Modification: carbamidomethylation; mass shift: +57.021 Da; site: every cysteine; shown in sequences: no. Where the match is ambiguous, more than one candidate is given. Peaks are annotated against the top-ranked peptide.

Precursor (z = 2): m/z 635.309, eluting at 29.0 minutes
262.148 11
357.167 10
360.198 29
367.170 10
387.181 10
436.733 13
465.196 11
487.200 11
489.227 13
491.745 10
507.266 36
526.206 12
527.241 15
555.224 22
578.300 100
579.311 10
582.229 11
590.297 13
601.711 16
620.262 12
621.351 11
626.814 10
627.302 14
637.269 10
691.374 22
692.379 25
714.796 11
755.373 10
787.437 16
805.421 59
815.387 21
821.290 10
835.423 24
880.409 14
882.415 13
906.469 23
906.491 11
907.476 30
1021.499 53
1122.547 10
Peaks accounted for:
- y3 +NAR, 360.20
- y4 +F, 507.27
- y5 +A, 578.30
- y6 +L, 691.37
- y7 +N, 805.42
- y8 +T, 906.47
- y9 +D, 1021.50
- y10 +T, 1122.55
- b4, 465.20
Interpretation: FTDTNLAFNAR (confidence 0.99)
Modified residues: none; Calculated monoisotopic mass: 1268.6149 Da; Bond coverage: 8 of 10; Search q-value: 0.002; Precursor neutral mass: 1268.603 Da

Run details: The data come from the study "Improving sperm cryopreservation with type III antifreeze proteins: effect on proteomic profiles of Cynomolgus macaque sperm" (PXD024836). Recorded for this sample: organism: Macaca fascicularis; material: sperm. Proteolytic enzyme: trypsin. Instrument for these spectra: timsTOF Pro.